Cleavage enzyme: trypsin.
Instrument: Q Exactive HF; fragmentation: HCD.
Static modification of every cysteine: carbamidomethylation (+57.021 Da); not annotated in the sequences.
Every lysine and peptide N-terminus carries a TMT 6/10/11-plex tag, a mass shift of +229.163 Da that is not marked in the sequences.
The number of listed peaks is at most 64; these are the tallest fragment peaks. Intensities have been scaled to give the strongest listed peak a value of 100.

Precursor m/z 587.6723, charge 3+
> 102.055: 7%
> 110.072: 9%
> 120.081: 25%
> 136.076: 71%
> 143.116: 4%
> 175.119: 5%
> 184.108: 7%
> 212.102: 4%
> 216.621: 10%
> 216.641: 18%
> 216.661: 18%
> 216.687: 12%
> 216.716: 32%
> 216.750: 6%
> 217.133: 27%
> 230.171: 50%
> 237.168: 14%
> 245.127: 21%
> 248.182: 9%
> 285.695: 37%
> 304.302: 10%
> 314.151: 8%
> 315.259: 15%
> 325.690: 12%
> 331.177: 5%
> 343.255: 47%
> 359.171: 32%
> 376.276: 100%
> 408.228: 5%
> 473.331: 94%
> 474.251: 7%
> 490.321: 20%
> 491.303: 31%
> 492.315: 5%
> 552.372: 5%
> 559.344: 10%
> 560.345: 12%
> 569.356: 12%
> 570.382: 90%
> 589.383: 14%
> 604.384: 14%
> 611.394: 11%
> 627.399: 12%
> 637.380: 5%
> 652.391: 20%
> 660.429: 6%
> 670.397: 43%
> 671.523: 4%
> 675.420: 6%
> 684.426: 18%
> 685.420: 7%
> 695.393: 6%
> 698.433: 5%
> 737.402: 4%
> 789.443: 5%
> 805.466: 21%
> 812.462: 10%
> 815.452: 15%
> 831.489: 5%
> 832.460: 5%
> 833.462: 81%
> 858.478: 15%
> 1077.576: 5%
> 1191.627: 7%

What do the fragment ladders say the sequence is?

Neutral precursor mass: 1759.995 Da, from m/z 587.6723 at charge 3+.

y ladder, starting at 19.018 for water plus a proton, read from the C-terminus:
y1 376.276: +357.258 = K(+229.16)
y2 473.331: +97.055 = P
y3 570.382: +97.051 = P
y4 684.426: +114.044 = N
y5 831.489: +147.063 = F
End of the y ladder to MH+: 929.51 = residues left unassigned

The b series goes from the N-terminus, and its starting value is a proton (1.007):
b1 343.255: +342.248 = L/I with the terminal +229.16
b3 569.356: +226.101 = a gap consistent with E + P
b4 670.397: +101.041 = T
b5 833.462: +163.065 = Y
b7 1077.576: +244.114 = a gap consistent with F + P, or L/I + M
b8 1191.627: +114.051 = N
Step from the last b ion to MH+ less water: 551.36 = residues left unassigned

Joining the ladders at b 833.462 and y 831.489: 97.06 = P

That gives L(226.101 Da)TYPFNPPK; these steps do not settle the rest. Any L could be I.

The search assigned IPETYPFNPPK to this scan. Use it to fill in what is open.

226.101 = PE (calculated 226.095)
The whole peptide comes to 1759.991 Da, against 1759.995 measured.

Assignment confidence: confident
What each peak is:
- 102.055: E immonium
- 120.081: F immonium
- 136.076: Y immonium
- 184.108: internal-NP-CO
- 212.102: internal-NP
- 217.133: internal-PF-CO
- 230.171: whole tag
- 237.168: y2++
- 245.127: internal-PF
- 285.695: y3++
- 315.259: a1
- 343.255: b1
- 359.171: internal-PFN
- 376.276: y1
- 473.331: y2
- 552.372: y3-H2O
- 569.356: b3
- 570.382: y3
- 652.391: b4-H2O
- 670.397: b4
- 684.426: y4
- 805.466: a5
- 815.452: b5-H2O
- 831.489: y5
- 833.462: b5
- 1077.576: b7
- 1191.627: b8